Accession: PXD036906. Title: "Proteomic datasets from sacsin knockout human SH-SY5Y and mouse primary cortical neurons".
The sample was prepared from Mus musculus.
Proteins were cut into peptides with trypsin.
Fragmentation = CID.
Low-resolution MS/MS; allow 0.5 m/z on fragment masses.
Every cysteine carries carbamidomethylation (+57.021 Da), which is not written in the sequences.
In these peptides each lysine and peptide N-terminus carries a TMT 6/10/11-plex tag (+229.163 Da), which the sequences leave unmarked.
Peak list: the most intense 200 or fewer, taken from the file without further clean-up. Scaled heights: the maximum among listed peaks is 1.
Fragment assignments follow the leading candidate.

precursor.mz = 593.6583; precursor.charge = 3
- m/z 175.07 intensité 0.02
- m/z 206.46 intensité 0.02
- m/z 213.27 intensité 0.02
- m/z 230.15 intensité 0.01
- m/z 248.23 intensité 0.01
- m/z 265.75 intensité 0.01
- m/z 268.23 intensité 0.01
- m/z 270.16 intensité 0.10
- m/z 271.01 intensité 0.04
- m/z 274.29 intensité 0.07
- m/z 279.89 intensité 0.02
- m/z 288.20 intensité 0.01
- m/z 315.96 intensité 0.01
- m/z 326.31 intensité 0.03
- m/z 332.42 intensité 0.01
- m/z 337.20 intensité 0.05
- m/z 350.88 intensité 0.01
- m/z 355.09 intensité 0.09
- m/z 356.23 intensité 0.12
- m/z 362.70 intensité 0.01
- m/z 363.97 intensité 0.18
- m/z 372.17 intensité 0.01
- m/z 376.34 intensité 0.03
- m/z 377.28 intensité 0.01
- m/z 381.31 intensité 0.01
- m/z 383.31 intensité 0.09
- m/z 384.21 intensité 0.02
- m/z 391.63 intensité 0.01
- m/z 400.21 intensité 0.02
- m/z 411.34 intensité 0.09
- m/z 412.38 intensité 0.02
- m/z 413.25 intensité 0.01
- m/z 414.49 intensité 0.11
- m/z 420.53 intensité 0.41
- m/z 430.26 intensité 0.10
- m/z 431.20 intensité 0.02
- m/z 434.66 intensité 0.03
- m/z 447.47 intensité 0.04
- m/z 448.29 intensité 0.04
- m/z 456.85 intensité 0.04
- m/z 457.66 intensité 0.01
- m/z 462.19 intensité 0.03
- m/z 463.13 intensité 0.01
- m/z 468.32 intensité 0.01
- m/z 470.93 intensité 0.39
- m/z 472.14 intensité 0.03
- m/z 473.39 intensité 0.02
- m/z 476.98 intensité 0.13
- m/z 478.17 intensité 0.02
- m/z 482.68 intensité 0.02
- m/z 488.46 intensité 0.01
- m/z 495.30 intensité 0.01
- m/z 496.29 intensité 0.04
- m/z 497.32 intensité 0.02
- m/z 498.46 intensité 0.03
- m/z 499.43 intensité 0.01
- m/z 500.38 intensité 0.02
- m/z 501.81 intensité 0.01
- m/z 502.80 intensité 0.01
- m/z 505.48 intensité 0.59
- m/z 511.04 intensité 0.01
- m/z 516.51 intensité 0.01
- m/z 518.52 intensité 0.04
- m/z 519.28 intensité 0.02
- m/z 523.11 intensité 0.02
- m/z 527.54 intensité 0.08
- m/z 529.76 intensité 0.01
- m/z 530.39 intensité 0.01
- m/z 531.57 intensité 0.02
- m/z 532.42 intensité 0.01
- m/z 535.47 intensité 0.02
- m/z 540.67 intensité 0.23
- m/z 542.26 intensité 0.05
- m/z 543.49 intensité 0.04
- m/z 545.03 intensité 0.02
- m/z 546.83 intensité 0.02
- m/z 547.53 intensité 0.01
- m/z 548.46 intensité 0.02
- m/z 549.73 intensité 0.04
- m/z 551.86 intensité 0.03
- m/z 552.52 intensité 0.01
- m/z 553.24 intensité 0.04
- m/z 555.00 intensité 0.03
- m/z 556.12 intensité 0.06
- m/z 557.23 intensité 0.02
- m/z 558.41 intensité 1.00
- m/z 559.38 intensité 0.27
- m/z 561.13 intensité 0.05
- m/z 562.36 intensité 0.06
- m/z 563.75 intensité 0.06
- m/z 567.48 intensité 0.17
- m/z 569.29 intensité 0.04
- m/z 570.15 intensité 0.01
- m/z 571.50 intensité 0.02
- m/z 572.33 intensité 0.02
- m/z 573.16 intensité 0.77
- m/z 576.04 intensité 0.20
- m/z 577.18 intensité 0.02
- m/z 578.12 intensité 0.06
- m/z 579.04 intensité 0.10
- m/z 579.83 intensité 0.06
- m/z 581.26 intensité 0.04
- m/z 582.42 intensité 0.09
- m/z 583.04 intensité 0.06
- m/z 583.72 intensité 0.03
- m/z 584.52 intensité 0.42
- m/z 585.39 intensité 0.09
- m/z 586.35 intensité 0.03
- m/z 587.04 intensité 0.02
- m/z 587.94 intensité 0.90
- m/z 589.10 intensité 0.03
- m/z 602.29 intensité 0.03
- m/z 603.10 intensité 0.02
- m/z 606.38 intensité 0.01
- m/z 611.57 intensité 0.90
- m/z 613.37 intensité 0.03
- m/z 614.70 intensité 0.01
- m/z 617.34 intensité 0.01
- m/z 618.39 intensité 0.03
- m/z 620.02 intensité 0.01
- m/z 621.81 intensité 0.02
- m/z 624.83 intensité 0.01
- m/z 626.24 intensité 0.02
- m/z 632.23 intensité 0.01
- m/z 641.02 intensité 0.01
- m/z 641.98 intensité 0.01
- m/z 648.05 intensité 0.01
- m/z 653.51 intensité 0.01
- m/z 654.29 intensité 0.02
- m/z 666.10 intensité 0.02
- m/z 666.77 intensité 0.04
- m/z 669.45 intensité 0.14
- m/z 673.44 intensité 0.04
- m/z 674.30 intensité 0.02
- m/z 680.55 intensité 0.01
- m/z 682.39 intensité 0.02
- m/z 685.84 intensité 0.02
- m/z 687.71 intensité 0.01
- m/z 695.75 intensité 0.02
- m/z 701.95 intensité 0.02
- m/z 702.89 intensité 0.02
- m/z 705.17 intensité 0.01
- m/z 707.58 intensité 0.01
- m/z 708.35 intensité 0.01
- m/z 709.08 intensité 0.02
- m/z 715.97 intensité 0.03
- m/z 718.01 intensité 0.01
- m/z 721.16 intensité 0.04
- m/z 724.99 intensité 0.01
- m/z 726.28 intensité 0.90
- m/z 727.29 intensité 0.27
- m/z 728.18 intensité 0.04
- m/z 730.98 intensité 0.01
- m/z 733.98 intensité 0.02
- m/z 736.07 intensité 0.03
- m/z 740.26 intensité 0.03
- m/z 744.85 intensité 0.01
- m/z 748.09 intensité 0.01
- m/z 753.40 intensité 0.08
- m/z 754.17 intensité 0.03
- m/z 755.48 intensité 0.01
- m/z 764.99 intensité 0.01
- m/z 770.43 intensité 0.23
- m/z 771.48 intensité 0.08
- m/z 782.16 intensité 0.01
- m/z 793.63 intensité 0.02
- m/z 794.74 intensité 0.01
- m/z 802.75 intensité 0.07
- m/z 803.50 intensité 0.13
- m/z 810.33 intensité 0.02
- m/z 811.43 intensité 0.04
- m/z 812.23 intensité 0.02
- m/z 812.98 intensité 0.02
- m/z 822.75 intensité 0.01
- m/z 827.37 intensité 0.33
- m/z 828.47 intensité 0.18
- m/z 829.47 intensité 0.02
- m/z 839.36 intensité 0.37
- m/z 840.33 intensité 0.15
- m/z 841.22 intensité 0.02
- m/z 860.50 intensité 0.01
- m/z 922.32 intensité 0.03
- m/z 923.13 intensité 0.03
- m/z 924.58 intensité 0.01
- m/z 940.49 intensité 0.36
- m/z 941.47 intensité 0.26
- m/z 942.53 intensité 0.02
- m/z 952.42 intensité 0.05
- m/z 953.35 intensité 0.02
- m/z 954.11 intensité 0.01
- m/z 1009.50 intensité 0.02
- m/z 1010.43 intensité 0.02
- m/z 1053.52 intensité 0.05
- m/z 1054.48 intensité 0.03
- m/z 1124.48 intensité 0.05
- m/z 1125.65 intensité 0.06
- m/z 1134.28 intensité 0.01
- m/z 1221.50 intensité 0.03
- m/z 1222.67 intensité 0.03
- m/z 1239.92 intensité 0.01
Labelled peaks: 175.07 y_1, 274.29 y_2, 411.34 y_3, 669.45 y_5, 726.28 y_6, 363.97 y_6(2+), 839.36 y_7, 420.53 y_7(2+), 952.42 y_8, 476.98 y_8(2+), 1009.50 y_9, 505.48 y_9(2+), 1124.48 y_10, 611.57 y_11(2+), 430.26 b_2, 558.41 b_3, 770.43 b_5, 827.37 b_6, 414.49 b_6(2+), 940.49 b_7, 470.93 b_7(2+), 1053.52 b_8, 587.94 parent-18(3+), 412.38 y_3 M+1, 431.20 b_2 M+1, 559.38 b_3 M+1, 727.29 y_6 M+1, 771.48 b_5 M+1, 828.47 b_6 M+1, 840.33 y_7 M+1, 941.47 b_7 M+1, 953.35 y_8 M+1, 1010.43 y_9 M+1, 1054.48 b_8 M+1
Assignment: TVQPN[Deamidated]GLLGEEHVR
Posterior probability: 0.98
Other candidates: nothing close
PTMs: deamidation on N5
Intensity explained: 58%
Backbone bonds with an ion: 11 of 13
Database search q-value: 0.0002